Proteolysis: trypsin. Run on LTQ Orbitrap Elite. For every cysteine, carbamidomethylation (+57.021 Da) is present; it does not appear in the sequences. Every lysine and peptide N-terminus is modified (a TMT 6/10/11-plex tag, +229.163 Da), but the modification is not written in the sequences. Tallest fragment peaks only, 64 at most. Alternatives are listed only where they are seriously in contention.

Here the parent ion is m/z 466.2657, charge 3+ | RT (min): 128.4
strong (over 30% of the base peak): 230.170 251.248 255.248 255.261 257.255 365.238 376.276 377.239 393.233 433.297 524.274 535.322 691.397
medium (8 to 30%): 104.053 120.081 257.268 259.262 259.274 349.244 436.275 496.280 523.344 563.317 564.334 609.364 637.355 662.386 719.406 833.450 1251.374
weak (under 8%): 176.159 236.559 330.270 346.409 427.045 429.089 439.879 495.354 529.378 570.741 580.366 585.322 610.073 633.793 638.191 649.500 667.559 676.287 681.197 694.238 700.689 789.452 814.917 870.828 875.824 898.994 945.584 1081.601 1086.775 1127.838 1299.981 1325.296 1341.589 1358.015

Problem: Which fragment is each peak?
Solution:
376.276  y1 +K
433.297  y2 +G
564.334  y3 +M
377.239  b1 +F
563.317  b2 +W
662.386  b3 +V
719.406  b4 +G
833.450  b5 +N
349.244  a1
535.322  a2
104.053  M immonium
120.081  F immonium
230.170  cleaved tag

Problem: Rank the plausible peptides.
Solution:
1) FWVGNMGK (prob. 99%)

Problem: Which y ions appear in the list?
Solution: y1, y2 and y3.

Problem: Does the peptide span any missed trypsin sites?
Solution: The peptide contains none.